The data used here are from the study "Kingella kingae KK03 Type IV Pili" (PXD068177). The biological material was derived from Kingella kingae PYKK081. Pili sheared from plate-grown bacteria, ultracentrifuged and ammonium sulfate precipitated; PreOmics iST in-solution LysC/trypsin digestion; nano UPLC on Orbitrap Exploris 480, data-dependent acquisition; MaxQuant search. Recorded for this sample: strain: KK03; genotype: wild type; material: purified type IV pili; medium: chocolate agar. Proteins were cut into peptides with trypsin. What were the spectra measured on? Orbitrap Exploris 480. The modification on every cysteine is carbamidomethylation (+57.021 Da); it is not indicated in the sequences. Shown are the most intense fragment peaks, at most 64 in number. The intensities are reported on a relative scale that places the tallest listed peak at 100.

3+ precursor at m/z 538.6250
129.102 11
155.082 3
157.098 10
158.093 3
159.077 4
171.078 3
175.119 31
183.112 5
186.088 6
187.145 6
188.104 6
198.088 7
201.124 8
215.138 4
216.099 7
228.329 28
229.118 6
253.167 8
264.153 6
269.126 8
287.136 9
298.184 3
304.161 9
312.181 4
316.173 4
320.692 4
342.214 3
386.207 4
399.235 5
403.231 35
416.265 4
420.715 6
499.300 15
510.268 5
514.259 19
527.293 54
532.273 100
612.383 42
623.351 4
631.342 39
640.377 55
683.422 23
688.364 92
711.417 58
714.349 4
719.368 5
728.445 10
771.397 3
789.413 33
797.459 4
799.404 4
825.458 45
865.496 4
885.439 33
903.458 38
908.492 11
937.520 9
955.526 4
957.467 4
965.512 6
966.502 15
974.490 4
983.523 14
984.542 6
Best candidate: LREQLANTGVEVER
Confidence: 0.99
Other candidates: none in contention
Mods: none
Elemental formula: C67H116N22O24
Monoisotopic mass: 1612.8533 Da
Error: -0.1 ppm
Matched intensity: 89%
Cleavages seen: 11 of 13
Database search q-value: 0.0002
Taxon: Kingella kingae
Assigned peaks:
  532.273 y4
  688.364 y6
  711.417 b6
  640.377 b5
  527.293 b4
  825.458 b7
  612.383 a5
  631.342 y5
  903.458 y8
  403.231 y3
  789.413 y7
  885.439 y8-H2O
  175.119 y1
  683.422 a6
  514.259 y4-H2O
  966.502 b9-NH3
  499.300 a4
  983.523 b9
  908.492 b8-H2O
  129.102 int GV-CO
  157.098 int GV
  304.161 y2
  287.136 y2-NH3
  253.167 b2-NH3
  201.124 int VE-CO
  216.099 int NT
  198.088 int NT-H2O
  264.153 b4^2
  965.512 b9-H2O
  188.104 int NT-CO
  229.118 int VE
  186.088 int AN
  399.235 b3
  510.268 b4-NH3
  974.490 y9
  957.467 y9-NH3
  955.526 a9
  797.459 a7
  386.207 y3-NH3
  316.173 y5^2
  159.077 int TG
  312.181 b5-NH3^2
  320.692 b5^2
  623.351 b5-NH3
  158.093 y1-NH3
  771.397 y7-H2O